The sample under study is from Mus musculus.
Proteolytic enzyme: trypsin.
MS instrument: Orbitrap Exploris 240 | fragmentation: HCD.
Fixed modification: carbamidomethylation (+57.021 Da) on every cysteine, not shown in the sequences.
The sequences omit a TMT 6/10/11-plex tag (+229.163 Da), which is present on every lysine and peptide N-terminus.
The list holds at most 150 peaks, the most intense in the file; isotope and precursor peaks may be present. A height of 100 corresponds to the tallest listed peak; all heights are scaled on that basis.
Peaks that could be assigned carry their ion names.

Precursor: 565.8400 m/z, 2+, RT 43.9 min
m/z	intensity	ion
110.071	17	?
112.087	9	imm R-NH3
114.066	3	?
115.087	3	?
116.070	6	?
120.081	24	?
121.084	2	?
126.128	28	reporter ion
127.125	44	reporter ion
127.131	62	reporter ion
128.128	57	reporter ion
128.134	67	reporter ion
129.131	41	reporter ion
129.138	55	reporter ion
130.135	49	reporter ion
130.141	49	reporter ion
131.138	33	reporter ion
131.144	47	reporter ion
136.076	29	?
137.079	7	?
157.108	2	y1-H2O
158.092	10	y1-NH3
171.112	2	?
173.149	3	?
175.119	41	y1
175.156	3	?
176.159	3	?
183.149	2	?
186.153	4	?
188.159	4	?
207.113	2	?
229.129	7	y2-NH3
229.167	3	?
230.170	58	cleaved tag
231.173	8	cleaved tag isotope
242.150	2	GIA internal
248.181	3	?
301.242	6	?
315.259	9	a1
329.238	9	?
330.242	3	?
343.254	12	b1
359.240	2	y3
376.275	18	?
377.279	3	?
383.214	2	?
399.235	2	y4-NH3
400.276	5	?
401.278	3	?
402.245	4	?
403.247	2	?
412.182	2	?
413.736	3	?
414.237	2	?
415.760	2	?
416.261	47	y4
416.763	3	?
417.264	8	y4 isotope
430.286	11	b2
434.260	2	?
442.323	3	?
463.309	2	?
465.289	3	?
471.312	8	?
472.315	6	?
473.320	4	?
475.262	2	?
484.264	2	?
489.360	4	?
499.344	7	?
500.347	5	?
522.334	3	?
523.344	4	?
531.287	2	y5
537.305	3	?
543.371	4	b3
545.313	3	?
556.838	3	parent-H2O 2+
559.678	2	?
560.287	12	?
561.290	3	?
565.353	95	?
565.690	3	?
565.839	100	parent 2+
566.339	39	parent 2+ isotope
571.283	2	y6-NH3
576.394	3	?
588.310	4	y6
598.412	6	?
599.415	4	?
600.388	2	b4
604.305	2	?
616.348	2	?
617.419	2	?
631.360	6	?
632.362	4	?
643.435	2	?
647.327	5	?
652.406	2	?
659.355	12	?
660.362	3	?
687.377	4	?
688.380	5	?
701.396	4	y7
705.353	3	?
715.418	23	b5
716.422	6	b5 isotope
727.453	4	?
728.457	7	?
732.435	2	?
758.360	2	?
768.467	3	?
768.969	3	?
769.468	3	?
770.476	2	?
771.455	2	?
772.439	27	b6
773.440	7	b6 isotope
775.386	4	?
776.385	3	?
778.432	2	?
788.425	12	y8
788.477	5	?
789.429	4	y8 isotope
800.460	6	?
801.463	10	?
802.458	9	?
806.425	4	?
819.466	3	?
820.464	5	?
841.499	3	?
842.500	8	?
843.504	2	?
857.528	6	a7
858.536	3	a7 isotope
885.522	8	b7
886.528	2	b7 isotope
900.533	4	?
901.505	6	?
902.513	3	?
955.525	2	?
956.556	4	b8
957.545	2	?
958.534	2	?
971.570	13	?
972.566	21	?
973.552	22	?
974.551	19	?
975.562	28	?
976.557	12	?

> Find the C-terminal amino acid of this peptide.
Arginine (R).

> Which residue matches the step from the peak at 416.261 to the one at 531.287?
The difference is 115.026, which corresponds to aspartate (D), residue mass 115.027.

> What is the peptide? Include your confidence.
LSIGDGIAR (0.99)